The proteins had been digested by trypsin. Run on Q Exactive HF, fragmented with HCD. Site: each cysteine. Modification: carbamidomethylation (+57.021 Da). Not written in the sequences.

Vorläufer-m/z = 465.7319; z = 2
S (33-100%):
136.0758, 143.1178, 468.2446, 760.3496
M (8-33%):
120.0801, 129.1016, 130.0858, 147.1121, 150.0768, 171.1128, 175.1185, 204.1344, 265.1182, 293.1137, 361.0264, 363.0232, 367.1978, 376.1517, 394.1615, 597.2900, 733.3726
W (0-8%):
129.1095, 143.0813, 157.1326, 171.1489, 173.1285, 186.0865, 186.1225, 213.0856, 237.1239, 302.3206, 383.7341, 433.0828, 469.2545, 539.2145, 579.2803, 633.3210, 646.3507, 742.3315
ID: AVYETYGK, probability 99%
Mods: none | Error: -0.2 ppm | Explained intensity: 78% | Cleavages seen: 6 of 7 | Measured neutral mass: 929.449 Da | Order taken from the database: A1-V2
Annotation:
147.1121: y1
204.1344: y2
367.1978: y3
468.2446: y4
597.2900: y5
760.3496: y6
171.1128: b2
129.1016: y1-H2O
130.0858: y1-NH3
186.1225: y2-H2O
579.2803: y5-H2O
143.1178: a2
237.1239: int TY-CO
265.1182: int TY
293.1137: int YE
376.1517: int YET-H2O
394.1615: int YET
136.0758: Y immonium